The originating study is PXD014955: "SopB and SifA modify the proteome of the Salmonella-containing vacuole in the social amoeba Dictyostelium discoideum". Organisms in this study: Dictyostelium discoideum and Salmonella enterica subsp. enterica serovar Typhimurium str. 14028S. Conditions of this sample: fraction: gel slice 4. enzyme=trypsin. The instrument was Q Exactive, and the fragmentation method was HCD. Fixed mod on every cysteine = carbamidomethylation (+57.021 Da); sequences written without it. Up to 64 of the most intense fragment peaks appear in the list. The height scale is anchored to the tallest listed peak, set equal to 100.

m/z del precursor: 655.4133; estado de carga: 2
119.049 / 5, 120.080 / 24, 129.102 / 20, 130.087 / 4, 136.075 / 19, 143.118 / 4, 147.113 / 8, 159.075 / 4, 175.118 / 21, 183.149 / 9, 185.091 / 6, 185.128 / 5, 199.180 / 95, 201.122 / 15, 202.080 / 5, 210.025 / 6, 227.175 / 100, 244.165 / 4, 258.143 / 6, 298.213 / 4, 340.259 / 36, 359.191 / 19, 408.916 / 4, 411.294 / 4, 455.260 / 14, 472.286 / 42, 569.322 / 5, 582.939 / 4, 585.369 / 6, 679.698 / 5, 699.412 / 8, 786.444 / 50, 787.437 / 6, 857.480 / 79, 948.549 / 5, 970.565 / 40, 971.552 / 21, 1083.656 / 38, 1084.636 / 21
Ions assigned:
- int(AS), 159.075
- y_1, 175.118
- int(PS), 185.091
- int(LA), 185.128
- a_2, 199.180
- int(SI), 201.122
- int(SN), 202.080
- b_2, 227.175
- int(LLA), 298.213
- b_3, 340.259
- int(ILLA), 411.294
- y_4-NH3, 455.260
- y_4, 472.286
- y_5, 585.369
- y_6, 699.412
- y_7, 786.444
- y_8, 857.480
- y_9, 970.565
- y_10, 1083.656
Best hit: LILLASNLPSIR
Est. probability: 0.99
Other possibilities: nothing close
Modifications: none; Formula: C60H108N16O16; Theoretical neutral mass: 1308.8129 Da; Error: -0.7 ppm; Explained intensity: 74%; Source protein: Large ribosomal subunit protein eL30 (rpl30, Q55BS9); Protein positions: 45-56; Species: Dictyostelium discoideum; Observed mass: 1308.812 Da